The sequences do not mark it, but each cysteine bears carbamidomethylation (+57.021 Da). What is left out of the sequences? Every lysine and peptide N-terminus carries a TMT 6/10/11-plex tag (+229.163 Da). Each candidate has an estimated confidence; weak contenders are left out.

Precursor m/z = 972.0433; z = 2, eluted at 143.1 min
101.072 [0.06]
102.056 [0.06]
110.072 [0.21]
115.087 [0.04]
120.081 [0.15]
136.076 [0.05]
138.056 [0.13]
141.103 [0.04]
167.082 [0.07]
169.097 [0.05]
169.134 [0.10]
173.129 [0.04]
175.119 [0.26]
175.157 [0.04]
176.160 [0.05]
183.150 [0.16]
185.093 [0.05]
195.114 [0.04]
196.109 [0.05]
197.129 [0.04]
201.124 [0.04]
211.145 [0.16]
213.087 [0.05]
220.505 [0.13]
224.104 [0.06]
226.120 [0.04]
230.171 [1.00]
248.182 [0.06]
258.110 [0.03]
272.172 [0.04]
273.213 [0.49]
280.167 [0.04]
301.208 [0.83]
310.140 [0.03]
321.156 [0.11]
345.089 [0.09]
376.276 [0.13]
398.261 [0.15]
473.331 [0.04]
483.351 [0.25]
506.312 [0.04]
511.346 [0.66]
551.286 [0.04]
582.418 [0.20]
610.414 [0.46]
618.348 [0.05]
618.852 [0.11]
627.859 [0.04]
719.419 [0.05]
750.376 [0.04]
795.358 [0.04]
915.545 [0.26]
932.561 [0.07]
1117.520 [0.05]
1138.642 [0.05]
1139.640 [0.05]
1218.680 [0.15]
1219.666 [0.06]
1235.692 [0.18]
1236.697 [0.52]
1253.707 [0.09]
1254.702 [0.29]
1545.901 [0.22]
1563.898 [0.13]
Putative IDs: {"APLVPPGS(ph)PVVNALFR": "99%"}
Modified residues: phosphorylation on S8
Elemental formula: C85[13C]4H145N21[15N]O24P
Calculated mass: 1942.0644 Da
Error: +3.9 ppm
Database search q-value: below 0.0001
Species: Mus musculus
Observed mass: 1942.072 Da
Annotated peaks:
* 120.08 = immonium F
* 169.13 = int. VP-CO
* 175.12 = y1
* 183.15 = int. PL-CO
* 195.11 = int. PP
* 197.13 = int. VP
* 211.15 = int. PL
* 230.17 = intact tag
* 273.21 = a1
* 301.21 = b1
* 398.26 = b2
* 483.35 = a3
* 506.31 = y4
* 511.35 = b3
* 582.42 = a4
* 610.41 = b4
* 618.35 = y12-H3PO4++
* 719.42 = y6
* 915.55 = y8
* 1138.64 = y11-H3PO4
* 1139.64 = y11-H3PO4 isotope
* 1235.69 = y12-H3PO4

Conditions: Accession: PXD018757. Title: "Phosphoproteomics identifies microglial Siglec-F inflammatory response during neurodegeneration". The biological source of the sample is Mus musculus. Sample details: method: TMT labelled, phosphopeptide enrichment, LC-MS/MS. Digestion enzyme: trypsin. MS2 fragmentation method: HCD.